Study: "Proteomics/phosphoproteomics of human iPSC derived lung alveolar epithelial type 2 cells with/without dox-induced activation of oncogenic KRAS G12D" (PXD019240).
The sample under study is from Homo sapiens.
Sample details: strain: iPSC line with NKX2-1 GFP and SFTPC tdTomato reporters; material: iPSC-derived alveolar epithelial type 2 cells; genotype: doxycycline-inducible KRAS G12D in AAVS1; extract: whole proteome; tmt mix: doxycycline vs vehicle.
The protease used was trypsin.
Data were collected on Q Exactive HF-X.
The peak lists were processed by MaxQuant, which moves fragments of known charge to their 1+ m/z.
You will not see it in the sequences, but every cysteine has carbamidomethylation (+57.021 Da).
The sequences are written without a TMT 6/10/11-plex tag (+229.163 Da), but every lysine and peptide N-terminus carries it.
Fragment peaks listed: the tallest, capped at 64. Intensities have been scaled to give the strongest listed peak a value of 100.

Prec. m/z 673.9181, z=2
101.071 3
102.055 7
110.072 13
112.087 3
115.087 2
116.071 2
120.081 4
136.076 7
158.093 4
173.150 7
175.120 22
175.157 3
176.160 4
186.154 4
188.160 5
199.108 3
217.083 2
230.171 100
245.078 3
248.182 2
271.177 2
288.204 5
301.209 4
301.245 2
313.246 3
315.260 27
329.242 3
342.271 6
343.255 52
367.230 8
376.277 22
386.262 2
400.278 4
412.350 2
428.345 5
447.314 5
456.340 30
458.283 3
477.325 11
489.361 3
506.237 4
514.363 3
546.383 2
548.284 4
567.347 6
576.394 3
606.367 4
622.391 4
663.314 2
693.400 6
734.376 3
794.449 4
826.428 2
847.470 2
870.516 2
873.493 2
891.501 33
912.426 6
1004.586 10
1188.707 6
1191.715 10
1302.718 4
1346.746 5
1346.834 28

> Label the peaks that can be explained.
y1 +K at 376.28, y2 +T at 477.33, y3 +E at 606.37, y4 +S at 693.40, y5 +T at 794.45, y6 +P at 891.50, y7 +L at 1004.59, b1 +I at 343.26, b2 +L at 456.34, b6 at 870.52, y6-H2O at 873.49, a1 at 315.26, a2 at 428.35, parent at 1346.83, immonium E at 102.06, cleaved tag at 230.17

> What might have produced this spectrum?
ILPTSETK
Confidence: firm, 99%

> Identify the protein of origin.
Protein SON (SON, P18583), residues 1566 to 1573.

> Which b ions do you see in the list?
b1, b2 and b6.

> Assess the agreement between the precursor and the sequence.
We calculate m/z 673.9184, so the error is -0.5 ppm.